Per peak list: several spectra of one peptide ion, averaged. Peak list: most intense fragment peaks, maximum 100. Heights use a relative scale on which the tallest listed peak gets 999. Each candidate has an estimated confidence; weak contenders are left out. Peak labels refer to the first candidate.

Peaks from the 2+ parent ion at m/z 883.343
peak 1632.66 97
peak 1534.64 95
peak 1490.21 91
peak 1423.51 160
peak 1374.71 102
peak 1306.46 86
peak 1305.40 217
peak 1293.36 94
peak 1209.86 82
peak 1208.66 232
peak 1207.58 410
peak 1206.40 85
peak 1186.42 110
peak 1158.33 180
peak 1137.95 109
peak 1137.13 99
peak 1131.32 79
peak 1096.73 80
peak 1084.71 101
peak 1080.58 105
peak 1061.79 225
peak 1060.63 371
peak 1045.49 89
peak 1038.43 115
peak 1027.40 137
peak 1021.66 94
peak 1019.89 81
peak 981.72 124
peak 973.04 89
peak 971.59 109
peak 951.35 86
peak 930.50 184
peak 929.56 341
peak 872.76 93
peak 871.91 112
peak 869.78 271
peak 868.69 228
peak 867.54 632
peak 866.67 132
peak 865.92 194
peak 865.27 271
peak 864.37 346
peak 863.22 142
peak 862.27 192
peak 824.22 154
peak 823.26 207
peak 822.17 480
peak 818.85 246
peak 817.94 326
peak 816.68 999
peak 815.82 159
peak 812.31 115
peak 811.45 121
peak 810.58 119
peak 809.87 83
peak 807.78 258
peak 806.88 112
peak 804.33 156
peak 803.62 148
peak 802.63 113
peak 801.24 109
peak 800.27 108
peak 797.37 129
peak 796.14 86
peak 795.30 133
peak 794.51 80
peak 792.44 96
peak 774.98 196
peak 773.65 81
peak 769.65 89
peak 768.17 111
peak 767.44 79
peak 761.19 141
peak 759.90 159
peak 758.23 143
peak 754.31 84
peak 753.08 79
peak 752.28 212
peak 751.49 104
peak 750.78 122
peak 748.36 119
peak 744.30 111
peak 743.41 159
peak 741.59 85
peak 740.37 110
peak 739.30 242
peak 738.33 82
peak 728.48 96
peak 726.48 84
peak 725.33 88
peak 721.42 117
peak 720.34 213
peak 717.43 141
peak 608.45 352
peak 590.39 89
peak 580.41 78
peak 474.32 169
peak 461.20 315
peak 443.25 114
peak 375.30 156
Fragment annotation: y3 +VTR 375.30 | y4 +V 474.32 | y5 +Y[Phospho] 717.43 | y7 +T[Phospho]E 1027.40 | y8 +M 1158.33 | y9 +F 1305.40 | b4 461.20 | b5 +F 608.45 | b6 +M 739.30 | y7-H3PO4 929.56 | y8-H3PO4 1060.63 | y9-H3PO4 1207.58 | y11-H3PO4 1423.51 | y12-H2O 1632.66 | b4-H2O 443.25 | b5-H2O 590.39 | b7-H3PO4 822.17 | b8-H3PO4 951.35 | b10-H3PO4 1293.36 | a5 580.41 | b6 M+1 740.37 | b7-H3PO4 M+1 823.26 | y7-H3PO4 M+1 930.50 | y8-H3PO4 M+1 1061.79 | y9-H3PO4 M+1 1208.66 | y9 M+1 1306.46
Candidate sequences:
1. [Dimethyl]-SETDFMT[Phospho]EY[Phospho]VVTR - 95%
Modifications: dimethylation on the N-terminus, phosphorylation on T7 and phosphorylation on Y9 | Molecular formula: C70H110N16O31P2S | Theoretical neutral mass: 1764.6719 Da | Intensity explained: 32% | Order taken from the database: S1-D4, T7-E8, V11-R13

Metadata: The sample was prepared from Arabidopsis thaliana. Fragmentation method: CID. Fragment tolerance: 0.5 m/z.